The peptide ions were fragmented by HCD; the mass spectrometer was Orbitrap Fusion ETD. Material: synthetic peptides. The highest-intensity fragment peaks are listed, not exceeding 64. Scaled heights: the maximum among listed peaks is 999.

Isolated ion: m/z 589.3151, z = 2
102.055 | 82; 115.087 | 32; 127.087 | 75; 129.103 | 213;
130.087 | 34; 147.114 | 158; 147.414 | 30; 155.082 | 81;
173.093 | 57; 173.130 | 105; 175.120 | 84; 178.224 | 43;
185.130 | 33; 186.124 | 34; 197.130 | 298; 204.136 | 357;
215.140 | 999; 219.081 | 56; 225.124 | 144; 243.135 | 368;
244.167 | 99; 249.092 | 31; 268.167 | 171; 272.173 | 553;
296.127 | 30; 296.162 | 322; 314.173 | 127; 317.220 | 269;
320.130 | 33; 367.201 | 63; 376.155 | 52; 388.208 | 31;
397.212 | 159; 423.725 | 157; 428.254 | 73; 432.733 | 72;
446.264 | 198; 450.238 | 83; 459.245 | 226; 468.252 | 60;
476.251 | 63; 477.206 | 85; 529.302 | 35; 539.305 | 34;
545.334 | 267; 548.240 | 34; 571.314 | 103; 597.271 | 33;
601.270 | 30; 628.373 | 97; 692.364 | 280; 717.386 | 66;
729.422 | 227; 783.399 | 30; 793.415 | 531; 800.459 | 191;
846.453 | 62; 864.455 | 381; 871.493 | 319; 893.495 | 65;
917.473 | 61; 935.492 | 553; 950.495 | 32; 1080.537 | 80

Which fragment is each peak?
y1 +K 147.11; y2 +G 204.14; y3 +L 317.22; y4 +E 446.26; y5 +V 545.33; y6 +M(+15.99) 692.36; y7 +T 793.42; y7^2 397.21; y8 +A 864.46; y8^2 432.73; y9 +A 935.49; y9^2 468.25; b2 +EL 243.14; b3 +A 314.17; y1-18 129.10; y1-17 130.09; y2-18 186.12; y4-18 428.25; y6-64 628.37; y7-64 729.42; y7-18^2 388.21; y8-64 800.46; y8-18 846.45; y8-18^2 423.73; y9-64 871.49; y9-18 917.47; y9-18^2 459.25; b2-18 225.12; b3-18 296.16; b4-18 367.20; a1 102.06; a2 215.14; AT-18 internal 155.08; AT internal 173.09; LA internal 185.13; TM(+15.99) internal 249.09; ATM(+15.99) internal 320.13; M(+15.99)VE internal 376.16; TM(+15.99)VE internal 477.21

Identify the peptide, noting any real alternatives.
1. ELAATM(+15.99)VELGK, 99%

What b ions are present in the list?
b2 and b3.